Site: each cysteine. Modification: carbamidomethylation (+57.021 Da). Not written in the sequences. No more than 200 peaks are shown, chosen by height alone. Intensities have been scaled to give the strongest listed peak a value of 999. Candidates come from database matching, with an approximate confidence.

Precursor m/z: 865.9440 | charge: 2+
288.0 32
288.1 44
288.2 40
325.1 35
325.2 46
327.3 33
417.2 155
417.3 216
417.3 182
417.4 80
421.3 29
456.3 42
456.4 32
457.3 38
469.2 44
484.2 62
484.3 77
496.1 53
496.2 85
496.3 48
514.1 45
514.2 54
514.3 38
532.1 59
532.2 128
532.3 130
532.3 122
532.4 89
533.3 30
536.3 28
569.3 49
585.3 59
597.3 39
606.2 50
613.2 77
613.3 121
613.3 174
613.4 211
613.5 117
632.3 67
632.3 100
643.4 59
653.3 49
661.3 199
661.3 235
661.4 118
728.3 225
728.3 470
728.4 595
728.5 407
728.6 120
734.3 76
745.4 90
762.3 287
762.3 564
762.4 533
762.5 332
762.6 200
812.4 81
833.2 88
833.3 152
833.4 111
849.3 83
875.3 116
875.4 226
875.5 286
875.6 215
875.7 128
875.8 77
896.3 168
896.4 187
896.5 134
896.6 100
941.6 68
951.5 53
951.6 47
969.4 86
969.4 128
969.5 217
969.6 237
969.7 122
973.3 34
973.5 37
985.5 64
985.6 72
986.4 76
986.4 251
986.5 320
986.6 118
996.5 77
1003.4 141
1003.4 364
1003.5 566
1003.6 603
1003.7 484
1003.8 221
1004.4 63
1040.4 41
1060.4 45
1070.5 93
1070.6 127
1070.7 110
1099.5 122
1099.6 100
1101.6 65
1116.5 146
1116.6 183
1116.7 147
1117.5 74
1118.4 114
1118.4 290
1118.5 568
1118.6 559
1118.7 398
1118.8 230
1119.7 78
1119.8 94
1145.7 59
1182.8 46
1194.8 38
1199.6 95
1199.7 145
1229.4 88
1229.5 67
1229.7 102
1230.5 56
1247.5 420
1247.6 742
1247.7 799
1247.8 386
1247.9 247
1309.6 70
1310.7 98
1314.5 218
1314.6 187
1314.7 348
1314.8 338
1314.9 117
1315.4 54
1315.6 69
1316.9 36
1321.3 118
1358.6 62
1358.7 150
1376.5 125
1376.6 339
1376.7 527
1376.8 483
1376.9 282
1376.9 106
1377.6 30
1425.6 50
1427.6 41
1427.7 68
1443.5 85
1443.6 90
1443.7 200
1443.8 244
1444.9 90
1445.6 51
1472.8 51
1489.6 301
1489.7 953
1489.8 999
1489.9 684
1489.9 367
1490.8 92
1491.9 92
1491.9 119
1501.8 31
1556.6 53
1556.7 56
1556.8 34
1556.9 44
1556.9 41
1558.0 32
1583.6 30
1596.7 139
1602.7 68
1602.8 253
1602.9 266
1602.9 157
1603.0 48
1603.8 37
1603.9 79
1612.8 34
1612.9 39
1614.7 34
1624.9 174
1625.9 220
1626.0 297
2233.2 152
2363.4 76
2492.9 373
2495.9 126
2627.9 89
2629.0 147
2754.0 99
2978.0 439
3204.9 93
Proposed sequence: KILEEDQLTEDELR
Reliability: 0.99
Not ruled out: n/a
Modifications: none
Formula: C73H123N19O29
Precursor error: +0.0 ppm
Matched intensity: 25%
Bonds covered: 13 of 13
Residues the ladder does not order: none
Annotated peaks: y2 (288.1), a3 (327.3), y3 (417.3), a4 (456.3), b4 (484.3), y4-18 (514.3), y4 (532.3), a5 (585.3), b5 (613.4), y5-18 (643.4), y5 (661.3), b6 (728.4), y6-17 or y12^2 (745.4), y6 (762.3), y7 (875.5), a8 (941.6), b8-18 (951.5), b8 (969.6), y8-18 (985.6), y8-17 (986.6), y8 (1003.6), b9 (1070.6), y9-17 (1101.6), y9 (1118.5), b10-17 (1182.8), b10 (1199.7), y10-18 (1229.7), y10 (1247.7), b11 (1314.7), y11-18 (1358.7), y11 (1376.7), b12-18 (1425.6), b12 (1443.8), b12+i (1444.9), y12-17 (1472.8), y12 (1489.8), b13 (1556.7), y13 (1602.9)

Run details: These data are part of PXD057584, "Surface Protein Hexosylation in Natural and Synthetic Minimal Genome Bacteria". Species in the dataset: Mycoplasmoides genitalium G37 and Mycoplasma mycoides subsp. capri str. GM12. Recorded for this sample: strain: JCVI-Syn3A; material: membrane-enriched cell fraction; genotype: synthetic minimal genome; medium: SP4 medium with 3 mg/mL maltose; time: stationary phase; extract: trypsin/Lys-C digest, C18 cleanup. For digestion, trypsin was used. Tandem mass spectra were obtained on LTQ Orbitrap Velos Pro. The fragment scans are low resolution (about ±0.5 m/z).